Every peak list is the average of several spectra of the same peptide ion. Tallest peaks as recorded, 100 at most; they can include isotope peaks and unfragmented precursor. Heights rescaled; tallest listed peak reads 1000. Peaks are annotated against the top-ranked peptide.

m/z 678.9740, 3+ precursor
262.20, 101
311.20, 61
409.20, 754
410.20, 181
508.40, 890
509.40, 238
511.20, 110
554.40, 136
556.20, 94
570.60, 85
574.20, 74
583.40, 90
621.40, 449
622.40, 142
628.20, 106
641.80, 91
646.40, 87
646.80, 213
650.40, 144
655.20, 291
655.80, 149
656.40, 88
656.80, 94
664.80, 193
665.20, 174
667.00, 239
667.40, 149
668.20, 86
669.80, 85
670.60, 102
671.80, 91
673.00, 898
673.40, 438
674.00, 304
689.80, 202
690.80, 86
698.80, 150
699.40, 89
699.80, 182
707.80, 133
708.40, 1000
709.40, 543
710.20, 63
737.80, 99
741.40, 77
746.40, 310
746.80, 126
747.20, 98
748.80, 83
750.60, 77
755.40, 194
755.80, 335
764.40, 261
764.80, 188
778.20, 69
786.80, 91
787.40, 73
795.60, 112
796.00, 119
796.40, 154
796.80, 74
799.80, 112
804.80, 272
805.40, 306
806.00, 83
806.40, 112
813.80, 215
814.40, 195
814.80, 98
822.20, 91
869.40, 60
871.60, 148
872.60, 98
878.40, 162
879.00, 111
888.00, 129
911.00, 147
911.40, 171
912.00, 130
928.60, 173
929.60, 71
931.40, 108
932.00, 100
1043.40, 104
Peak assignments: 262.20 is y2, 409.20 is y3, 508.40 is y4, 621.40 is y5, 311.20 is y5++, 708.40 is y6, 871.60 is y7, 928.60 is y8, 1043.40 is y9, 911.00 is y16++, 554.40 is b10++, 707.80 is b13++, 764.40 is b14++, 813.80 is b15++, 673.00 is prec-H2O+++, 410.20 is y3 M+1, 509.40 is y4 M+1, 622.40 is y5 M+1, 709.40 is y6 M+1, 872.60 is y7 M+1, 929.60 is y8 M+1
Possible peptides:
* TLKDDGSC(+57.02)DDGYSLVFSR	very strong
Modifications: carbamidomethylation on C8; Matched intensity: 43%; Bond coverage: 9 of 17; Order not shown by the fragments: T1-L2, K3-D9, S17-R18

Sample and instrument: The biological material was derived from Danio rerio. The experiment used CID for fragmentation. The fragment scans are low resolution (about ±0.5 m/z).